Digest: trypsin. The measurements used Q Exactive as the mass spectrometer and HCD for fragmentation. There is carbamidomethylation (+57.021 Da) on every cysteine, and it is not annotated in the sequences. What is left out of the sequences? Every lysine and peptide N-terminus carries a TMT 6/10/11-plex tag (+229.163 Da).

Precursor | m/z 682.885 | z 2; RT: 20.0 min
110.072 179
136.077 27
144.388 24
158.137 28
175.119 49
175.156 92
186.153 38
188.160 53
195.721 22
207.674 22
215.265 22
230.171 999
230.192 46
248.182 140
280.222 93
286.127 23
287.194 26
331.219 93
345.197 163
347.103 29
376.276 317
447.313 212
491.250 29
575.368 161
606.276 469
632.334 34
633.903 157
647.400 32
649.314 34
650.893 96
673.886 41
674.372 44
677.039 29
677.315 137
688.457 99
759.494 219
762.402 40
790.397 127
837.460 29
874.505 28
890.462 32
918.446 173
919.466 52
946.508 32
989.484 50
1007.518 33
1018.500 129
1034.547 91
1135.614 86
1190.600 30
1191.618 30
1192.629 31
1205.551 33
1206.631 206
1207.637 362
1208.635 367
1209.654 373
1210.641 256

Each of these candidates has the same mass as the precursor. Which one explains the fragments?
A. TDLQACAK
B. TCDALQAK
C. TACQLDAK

Which one? B, TCDALQAK. Match counts for b and y ions: 6 for A, 14 for B and 6 for C.

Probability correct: 99%
Assigned peaks: cleaved tag 230.17, b1 331.22, int. CDA 347.10, y1 376.28, y2 447.31, b2 491.25, y3 575.37, b3 606.28, a4 649.31, precursor-H2O^2 673.89, precursor-NH3^2 674.37, b4 677.32, y4 688.46, y5 759.49, a5 762.40, b5 790.40, y6 874.51, a6 890.46, b6 918.45, b7 989.48, y7 1034.55